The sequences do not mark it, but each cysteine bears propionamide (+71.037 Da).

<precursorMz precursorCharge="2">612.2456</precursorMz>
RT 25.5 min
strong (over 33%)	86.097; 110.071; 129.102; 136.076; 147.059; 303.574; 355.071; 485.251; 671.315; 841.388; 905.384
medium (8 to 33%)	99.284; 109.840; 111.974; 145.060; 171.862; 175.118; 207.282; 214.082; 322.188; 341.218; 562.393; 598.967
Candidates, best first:
1. SGCSM[+15.9949]GEYFR (99%)
Molecular formula: C50H74N14O18S2
Calculated monoisotopic mass: 1222.4747 Da
Precursor error: +1.6 ppm
Matched intensity: 41%
Backbone bonds with an ion: 6 of 9
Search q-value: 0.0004
Source protein: ATP synthase F(1) complex subunit alpha, mitochondrial (ATP5F1A, P19483)
Position in protein: 292-301
Neutral mass: 1222.477 Da
Peptide ends: one end was not made by the enzyme
Residues the ladder does not order: S1-G2, S4-M5, G6-E7
Peaks accounted for: 175.118 y1, 322.188 y2, 485.251 y3, 671.315 y5, 905.384 y7, 145.060 b2, 841.388 y7-CH4SO, 136.076 immonium Y

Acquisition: The biological material was derived from Bos taurus. Sample conditions: strain: German Holstein; material: kidney cortex and medulla; medium: total mixed ration, 15% crude protein. The protease here was trypsin. Analysis was carried out on Q Exactive HF.